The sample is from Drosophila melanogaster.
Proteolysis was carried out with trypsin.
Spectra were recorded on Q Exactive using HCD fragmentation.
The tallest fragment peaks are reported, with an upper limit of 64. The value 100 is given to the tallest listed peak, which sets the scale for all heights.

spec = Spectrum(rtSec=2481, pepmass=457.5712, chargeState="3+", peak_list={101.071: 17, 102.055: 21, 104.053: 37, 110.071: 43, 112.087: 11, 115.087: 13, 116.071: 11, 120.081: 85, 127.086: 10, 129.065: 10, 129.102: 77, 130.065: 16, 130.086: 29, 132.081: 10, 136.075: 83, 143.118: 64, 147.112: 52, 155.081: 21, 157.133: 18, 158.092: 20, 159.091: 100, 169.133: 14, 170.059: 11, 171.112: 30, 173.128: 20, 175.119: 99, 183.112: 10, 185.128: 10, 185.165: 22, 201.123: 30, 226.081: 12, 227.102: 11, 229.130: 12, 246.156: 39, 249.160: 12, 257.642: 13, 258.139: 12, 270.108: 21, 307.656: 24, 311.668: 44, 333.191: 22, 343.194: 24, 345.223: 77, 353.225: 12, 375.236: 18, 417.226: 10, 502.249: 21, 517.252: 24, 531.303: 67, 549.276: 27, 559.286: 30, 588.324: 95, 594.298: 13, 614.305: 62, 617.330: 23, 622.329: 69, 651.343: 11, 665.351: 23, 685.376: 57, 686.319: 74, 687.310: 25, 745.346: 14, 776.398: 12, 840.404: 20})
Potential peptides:
#1 M[Oxidation]LRPGDPGWVAR [99%]
Mods: oxidation on M1; Chemical formula: C60H95N19O16S; Explained intensity: 42%; Backbone bonds with an ion: 8 of 11; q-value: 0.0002; Order not shown by the fragments: M1-R3, G5-D6
What each peak is: 175.119 y(1), 246.156 y(2), 345.223 y(3), 531.303 y(4), 588.324 y(5), 685.376 y(6), 343.194 y(6)(2+), 417.226 b(3), 257.642 b(4)(2+), 686.319 b(6), 840.404 b(8), 158.092 y(1)-NH3, 229.130 y(2)-NH3, 622.329 b(6)-CH4SO, 776.398 b(8)-CH4SO, 270.108 int(PGD), 104.053 immonium M, 112.087 immonium R-NH3, 159.091 immonium W